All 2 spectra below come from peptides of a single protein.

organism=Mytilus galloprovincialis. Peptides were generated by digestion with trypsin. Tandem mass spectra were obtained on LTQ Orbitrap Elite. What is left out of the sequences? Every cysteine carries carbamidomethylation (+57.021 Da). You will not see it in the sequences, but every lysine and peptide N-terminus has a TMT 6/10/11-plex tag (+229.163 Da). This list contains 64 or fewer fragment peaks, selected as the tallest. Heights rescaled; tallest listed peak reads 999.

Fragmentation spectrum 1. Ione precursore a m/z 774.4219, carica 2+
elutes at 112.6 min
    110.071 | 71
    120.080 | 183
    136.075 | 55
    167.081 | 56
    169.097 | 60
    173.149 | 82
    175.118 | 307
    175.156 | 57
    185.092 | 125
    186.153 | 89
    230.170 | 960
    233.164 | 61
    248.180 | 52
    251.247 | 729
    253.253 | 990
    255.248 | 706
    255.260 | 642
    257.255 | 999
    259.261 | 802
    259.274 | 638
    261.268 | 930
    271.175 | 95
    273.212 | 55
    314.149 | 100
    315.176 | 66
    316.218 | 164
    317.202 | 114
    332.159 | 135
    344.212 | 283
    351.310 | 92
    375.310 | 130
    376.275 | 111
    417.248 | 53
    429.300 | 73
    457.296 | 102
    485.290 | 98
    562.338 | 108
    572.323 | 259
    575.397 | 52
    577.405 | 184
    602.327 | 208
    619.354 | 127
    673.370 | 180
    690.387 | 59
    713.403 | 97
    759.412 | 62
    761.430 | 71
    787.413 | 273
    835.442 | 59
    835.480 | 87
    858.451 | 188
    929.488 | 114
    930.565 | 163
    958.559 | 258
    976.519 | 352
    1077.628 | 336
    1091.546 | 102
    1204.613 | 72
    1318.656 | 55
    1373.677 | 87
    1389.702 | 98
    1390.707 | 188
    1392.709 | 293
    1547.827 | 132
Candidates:
#1 NIDTNAAPSFIR, almost certain, 99%
Fragment assignments:
ion	m/z
immonium F	120.080
y1+	175.118
whole tag	230.170
y2-NH3+	271.175
PSF-H2O internal	314.149
a1+	316.218
PSF internal	332.159
b1+	344.212
a2+	429.300
b2+	457.296
b3+	572.323
y5-NH3+	602.327
y5+	619.354
b4+	673.370
y6+	690.387
y7+	761.430
b5+	787.413
b6+	858.451
b7+	929.488
y9+	976.519
y10+	1091.546
precursor+	1547.827

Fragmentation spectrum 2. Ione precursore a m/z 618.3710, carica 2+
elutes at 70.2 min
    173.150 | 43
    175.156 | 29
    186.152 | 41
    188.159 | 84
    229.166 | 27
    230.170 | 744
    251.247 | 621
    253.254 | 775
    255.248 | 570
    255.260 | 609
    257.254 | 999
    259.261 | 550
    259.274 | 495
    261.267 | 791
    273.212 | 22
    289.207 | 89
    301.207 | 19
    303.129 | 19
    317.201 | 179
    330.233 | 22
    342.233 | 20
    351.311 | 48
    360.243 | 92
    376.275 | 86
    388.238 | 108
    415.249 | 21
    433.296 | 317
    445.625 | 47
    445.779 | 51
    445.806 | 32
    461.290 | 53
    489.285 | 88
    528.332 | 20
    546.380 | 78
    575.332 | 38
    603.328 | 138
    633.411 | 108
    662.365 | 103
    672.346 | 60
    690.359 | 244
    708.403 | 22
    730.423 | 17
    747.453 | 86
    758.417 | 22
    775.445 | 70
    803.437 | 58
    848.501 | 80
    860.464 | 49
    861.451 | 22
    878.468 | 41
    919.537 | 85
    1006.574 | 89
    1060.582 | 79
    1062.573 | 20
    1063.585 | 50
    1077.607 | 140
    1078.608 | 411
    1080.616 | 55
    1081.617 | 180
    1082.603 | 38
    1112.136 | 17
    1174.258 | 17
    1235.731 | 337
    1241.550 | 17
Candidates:
#1 SATNSIGK, almost certain, 99%
Fragment assignments:
ion	m/z
whole tag	230.170
a1+	289.207
b1+	317.201
a2+	360.243
y1+	376.275
b2+	388.238
y2+	433.296
a3+	461.290
b3+	489.285
y3+	546.380
a4+	575.332
b4+	603.328
y4+	633.411
a5+	662.365
b5-H2O+	672.346
b5+	690.359
y5-NH3+	730.423
y5+	747.453
a6+	775.445
b6+	803.437
y6+	848.501
b7+	860.464
y7+	919.537
precursor+	1235.731

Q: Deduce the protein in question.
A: Hemicentin (MGAL_10B047027, A0A8B6FU41).